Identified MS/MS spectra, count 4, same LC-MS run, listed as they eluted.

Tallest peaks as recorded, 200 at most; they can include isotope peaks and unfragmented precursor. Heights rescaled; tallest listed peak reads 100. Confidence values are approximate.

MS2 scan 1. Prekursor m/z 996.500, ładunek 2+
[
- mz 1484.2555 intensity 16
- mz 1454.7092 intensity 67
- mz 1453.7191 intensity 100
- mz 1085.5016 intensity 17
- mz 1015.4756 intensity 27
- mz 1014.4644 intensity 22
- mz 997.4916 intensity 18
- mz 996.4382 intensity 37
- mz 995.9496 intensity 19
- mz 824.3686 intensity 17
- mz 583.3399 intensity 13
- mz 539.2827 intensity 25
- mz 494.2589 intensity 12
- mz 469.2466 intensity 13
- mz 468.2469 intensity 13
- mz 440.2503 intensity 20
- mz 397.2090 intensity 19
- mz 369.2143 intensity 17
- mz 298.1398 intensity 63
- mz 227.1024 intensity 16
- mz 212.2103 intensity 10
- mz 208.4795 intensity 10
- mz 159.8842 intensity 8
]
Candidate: PEAVAAPVTAAPAEETPDQK
Confidence: probable, 90%
Elemental formula: C86H138N22O32; Theoretical neutral mass: 1990.9848 Da; Bond coverage: 7 of 19
Peak assignments: 227.10 b2 | 298.14 b3 | 369.21 a4 | 397.21 b4 | 440.25 a5 | 468.25 b5 | 539.28 b6 | 1014.46 y9 | 1015.48 y9 M+1 | 1085.50 y10 | 1453.72 y14

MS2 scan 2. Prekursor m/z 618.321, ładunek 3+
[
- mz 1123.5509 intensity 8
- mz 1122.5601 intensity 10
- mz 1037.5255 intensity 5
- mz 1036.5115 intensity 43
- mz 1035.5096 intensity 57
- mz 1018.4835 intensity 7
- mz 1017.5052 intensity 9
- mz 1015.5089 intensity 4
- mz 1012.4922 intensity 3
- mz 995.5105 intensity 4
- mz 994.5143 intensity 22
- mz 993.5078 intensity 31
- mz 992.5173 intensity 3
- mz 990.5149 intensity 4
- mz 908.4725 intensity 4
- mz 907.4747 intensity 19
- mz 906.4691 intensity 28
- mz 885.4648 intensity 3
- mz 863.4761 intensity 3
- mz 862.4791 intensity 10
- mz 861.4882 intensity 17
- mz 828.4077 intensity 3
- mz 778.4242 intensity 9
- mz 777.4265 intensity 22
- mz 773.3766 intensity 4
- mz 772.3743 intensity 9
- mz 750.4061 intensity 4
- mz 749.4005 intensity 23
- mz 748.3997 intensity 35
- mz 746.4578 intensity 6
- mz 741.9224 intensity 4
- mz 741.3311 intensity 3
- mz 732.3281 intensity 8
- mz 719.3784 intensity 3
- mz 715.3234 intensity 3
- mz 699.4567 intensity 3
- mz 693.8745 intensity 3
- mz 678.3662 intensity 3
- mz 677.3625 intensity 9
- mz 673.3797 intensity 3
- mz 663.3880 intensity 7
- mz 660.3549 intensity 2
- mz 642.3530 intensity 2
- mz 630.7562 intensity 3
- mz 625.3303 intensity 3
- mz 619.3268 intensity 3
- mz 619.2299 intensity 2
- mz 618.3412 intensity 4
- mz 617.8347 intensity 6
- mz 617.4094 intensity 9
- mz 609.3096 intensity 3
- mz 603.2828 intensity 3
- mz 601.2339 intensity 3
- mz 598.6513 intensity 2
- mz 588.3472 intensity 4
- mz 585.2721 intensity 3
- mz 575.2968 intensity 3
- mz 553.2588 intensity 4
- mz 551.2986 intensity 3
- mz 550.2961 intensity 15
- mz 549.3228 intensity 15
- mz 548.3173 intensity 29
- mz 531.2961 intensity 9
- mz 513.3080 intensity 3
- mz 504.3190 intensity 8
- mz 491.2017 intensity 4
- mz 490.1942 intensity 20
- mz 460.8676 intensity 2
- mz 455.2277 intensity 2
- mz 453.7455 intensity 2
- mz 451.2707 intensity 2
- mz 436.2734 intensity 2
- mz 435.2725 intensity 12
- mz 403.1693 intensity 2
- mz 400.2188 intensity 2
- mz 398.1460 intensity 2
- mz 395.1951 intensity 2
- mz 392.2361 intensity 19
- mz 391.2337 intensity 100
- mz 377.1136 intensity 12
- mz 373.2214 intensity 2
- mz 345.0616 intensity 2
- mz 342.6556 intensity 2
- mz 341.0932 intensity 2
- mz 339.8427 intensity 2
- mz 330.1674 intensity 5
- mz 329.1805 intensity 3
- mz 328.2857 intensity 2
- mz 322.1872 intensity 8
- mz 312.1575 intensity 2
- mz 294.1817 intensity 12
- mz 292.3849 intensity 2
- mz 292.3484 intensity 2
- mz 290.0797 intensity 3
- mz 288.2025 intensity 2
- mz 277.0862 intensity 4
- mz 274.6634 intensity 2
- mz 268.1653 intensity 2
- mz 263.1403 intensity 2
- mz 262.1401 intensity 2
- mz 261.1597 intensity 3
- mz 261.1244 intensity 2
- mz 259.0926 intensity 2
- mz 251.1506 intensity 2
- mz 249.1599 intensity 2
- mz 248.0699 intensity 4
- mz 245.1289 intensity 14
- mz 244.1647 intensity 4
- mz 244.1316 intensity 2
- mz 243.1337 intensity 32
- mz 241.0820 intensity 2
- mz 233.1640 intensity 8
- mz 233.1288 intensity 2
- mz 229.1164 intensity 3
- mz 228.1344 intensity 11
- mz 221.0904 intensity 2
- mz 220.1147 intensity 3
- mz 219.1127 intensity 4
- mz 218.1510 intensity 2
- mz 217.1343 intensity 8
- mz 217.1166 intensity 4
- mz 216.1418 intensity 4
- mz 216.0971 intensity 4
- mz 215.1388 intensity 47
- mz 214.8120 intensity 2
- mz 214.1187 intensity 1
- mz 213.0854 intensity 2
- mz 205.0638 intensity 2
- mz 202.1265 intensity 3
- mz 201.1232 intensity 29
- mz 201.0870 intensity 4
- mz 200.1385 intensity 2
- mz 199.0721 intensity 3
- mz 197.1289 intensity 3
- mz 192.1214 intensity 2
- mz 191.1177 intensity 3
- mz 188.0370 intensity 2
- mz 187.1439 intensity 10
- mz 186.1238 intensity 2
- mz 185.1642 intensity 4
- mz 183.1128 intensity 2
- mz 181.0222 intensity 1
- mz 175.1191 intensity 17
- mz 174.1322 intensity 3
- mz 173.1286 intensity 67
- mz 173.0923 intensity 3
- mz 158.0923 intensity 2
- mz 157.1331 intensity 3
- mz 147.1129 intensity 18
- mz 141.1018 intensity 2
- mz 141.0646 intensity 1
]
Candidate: VQTAIEM[Oxidation]AEIAEPYIR isolated at M+3
Confidence: secure, 99%
Elemental formula: C81H132N20O27S; Theoretical neutral mass: 1848.9292 Da; Bond coverage: 13 of 15
Peak assignments: 158.09 y1-NH3 | 175.12 y1 | 200.14 a2 | 228.13 b2 | 274.66 y4++ | 288.20 y2 | 312.16 b3-NH3 | 329.18 b3 | 400.22 b4 | 451.27 y3 | 513.31 b5 | 531.30 y4-NH3 | 548.32 y4 | 549.32 y4 M+1 | 625.33 b6-NH3 | 642.35 b6 | 677.36 y5 | 678.37 y5 M+1 | 748.40 y6 | 749.40 y6 M+1 | 750.41 y6 M+2 | 861.49 y7 | 990.51 y8

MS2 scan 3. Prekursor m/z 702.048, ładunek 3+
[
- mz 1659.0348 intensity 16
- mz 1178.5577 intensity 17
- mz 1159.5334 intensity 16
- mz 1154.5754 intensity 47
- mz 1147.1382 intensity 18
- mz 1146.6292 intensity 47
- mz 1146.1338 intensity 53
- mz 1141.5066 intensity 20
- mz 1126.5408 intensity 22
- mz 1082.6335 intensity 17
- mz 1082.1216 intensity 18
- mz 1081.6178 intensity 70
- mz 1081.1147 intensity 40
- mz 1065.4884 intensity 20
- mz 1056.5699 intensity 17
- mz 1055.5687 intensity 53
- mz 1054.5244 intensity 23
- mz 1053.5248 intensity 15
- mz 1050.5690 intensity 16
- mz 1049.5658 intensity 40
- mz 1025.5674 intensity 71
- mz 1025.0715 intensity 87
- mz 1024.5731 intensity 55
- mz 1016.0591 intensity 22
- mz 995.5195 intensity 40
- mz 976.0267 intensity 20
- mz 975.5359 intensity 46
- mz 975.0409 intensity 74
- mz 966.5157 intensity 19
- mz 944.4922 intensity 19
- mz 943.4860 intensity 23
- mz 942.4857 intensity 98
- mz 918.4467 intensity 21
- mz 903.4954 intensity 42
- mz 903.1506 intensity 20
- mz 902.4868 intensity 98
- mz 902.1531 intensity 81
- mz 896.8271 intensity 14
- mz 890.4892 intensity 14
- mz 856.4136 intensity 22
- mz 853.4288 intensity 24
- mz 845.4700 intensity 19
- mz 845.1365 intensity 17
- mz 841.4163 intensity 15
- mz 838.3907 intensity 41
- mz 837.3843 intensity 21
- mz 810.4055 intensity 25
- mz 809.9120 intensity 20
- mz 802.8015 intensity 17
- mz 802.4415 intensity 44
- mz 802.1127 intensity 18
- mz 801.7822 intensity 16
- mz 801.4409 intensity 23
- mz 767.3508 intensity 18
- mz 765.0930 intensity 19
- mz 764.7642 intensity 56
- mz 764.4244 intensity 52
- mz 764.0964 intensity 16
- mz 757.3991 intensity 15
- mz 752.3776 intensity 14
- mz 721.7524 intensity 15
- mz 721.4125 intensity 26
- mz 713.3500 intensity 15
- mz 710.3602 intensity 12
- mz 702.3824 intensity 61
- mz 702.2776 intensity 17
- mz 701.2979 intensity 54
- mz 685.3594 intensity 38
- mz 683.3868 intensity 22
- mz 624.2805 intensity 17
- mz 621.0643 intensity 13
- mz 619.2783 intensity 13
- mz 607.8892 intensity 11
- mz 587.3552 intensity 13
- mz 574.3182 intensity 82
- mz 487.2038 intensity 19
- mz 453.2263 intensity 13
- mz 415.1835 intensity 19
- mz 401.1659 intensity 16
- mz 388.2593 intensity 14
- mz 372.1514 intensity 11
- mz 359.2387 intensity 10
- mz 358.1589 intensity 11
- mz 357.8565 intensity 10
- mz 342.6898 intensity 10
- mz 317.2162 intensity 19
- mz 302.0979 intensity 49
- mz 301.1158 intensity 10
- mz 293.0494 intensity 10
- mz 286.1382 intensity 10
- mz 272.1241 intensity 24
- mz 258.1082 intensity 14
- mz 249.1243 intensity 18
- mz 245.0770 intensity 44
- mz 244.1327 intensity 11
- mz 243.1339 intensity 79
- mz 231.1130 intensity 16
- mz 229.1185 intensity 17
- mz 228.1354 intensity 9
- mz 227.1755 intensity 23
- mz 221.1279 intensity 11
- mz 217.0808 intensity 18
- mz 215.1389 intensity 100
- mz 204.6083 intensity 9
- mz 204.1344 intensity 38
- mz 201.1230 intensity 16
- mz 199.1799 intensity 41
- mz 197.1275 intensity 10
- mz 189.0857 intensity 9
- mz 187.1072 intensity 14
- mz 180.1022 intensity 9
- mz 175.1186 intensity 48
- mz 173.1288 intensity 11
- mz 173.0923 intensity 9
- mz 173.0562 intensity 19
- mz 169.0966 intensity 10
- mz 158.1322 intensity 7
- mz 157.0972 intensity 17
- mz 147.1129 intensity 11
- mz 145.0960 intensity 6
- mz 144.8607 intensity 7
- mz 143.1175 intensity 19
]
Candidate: KDLLTAN[Deamidated]GQIFTVQGEAIGK
Confidence: probable, 90%
Elemental formula: C93H154N24O31; Theoretical neutral mass: 2103.1212 Da; Bond coverage: 10 of 19
Peak assignments: 147.11 y1 | 187.11 y2-NH3 | 204.13 y2 | 244.13 b2 | 317.22 y3 | 342.69 y7-H2O++ | 388.26 y4 | 574.32 y6 | 685.36 y7-NH3 | 757.40 b7 | 801.44 y8 | 942.49 b9 | 943.49 b9 M+1 | 944.49 b9 M+2 | 1049.57 y10 | 1050.57 y10 M+1 | 1055.57 b10 | 1056.57 b10 M+1

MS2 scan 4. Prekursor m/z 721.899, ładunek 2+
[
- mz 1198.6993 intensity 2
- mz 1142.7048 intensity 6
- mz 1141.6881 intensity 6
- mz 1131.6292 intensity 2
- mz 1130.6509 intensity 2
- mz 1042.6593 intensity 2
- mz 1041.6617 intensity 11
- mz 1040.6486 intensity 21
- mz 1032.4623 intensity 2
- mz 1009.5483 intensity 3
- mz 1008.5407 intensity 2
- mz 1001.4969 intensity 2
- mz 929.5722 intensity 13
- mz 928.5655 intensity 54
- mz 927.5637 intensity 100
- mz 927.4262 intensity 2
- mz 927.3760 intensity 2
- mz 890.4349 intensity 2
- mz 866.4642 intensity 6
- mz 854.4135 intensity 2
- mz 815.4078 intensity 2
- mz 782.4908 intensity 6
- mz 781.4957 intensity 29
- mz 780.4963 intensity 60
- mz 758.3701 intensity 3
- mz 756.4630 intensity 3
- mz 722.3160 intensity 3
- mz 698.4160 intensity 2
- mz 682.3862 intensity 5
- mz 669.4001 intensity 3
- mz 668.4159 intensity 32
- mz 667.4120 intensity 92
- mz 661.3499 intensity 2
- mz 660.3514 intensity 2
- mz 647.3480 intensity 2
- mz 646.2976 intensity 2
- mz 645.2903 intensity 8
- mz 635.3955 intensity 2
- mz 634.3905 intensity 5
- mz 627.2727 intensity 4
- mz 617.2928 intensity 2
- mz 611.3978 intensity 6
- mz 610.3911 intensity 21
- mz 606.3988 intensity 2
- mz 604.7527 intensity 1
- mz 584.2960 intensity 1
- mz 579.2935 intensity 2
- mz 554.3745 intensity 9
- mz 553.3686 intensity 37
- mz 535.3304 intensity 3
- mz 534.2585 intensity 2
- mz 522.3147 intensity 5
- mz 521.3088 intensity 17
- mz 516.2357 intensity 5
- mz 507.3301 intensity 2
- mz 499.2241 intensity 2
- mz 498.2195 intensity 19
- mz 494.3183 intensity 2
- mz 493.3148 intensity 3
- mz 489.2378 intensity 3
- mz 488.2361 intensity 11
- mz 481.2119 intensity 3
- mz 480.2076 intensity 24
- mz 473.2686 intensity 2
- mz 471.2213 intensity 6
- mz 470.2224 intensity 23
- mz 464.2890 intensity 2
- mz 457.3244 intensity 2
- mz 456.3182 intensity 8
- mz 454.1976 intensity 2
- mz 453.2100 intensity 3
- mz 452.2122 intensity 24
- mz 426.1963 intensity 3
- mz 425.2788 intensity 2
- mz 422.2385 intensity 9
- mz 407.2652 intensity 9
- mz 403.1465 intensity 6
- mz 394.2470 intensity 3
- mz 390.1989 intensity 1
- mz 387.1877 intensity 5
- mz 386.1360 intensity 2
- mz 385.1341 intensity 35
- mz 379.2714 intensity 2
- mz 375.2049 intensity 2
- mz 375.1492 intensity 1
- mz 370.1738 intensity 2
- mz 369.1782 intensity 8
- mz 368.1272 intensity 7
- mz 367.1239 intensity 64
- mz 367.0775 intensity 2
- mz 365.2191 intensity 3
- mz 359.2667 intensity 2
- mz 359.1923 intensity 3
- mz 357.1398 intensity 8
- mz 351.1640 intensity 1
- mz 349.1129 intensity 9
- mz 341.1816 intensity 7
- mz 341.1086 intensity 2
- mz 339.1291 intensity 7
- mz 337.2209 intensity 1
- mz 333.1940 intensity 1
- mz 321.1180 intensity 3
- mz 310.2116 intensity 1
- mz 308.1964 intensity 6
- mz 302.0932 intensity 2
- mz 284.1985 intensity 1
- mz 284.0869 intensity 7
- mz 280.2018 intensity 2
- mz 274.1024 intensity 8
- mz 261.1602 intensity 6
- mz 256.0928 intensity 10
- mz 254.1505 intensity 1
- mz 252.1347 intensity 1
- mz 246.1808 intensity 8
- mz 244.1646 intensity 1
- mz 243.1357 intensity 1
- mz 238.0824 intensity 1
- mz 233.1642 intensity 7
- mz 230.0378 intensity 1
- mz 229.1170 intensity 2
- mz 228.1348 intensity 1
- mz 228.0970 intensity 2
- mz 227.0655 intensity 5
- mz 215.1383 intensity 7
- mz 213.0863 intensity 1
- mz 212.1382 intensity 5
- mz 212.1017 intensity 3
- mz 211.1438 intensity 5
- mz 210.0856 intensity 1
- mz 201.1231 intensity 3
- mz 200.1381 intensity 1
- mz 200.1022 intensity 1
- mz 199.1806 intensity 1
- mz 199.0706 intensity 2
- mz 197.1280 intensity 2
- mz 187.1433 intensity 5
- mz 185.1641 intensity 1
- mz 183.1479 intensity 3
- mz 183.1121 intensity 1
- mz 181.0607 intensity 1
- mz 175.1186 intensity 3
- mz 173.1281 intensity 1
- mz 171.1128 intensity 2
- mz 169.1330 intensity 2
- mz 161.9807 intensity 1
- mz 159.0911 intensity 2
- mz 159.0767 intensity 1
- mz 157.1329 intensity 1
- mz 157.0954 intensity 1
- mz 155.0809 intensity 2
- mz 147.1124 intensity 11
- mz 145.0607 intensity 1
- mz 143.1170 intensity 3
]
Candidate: EN[Deamidated]GTIFLGGPPLVK
Confidence: secure, 98%
Elemental formula: C67H107N15O20; Theoretical neutral mass: 1441.7817 Da; Bond coverage: 11 of 13
Peak assignments: 143.12 internal LG-CO | 147.11 y1 | 155.08 internal GP | 159.08 internal GT | 171.11 internal LG | 183.15 internal PL-CO | 187.14 internal TI-CO | 197.13 internal TI-H2O | 211.14 internal PL | 212.10 internal GGP | 215.14 internal TI | 227.07 b2-H2O | 228.13 internal LGG | 233.16 internal IF-CO | 246.18 y2 | 252.13 internal GPP | 261.16 internal IF | 274.10 a3 | 284.09 b3-H2O | 302.09 b3 | 308.20 internal PPL | 310.21 internal PLV | 359.27 y3 | 365.22 internal GPPL | 375.15 a4 | 375.20 internal FLGG | 385.13 b4-H2O | 386.14 b4-H2O M+1 | 387.19 internal N[Deamidated]GTI | 403.15 b4 | 407.27 internal PPLV | 456.32 y4 | 457.32 y4 M+1 | 464.29 y9++ | 488.24 a5 | 489.24 a5 M+1 | 498.22 b5-H2O | 499.22 b5-H2O M+1 | 516.24 b5 | 553.37 y5 | 554.37 y5 M+1 | 610.39 y6 | 611.40 y6 M+1 | 645.29 b6-H2O | 646.30 b6-H2O M+1 | 667.41 y7 | 668.42 y7 M+1 | 758.37 b7-H2O | 780.50 y8 | 781.50 y8 M+1 | 890.43 b9 | 927.56 y9 | 928.57 y9 M+1 | 929.57 y9 M+2 | 1040.65 y10 | 1141.69 y11

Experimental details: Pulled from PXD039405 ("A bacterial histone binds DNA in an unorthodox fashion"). Sample details: organism: Bdellovibrio bacteriovorus; material: cells; extract: whole cell extract; method: Q Exactive, HCD, 120 min gradient. Proteolysis was carried out with trypsin. Fragmentation = HCD.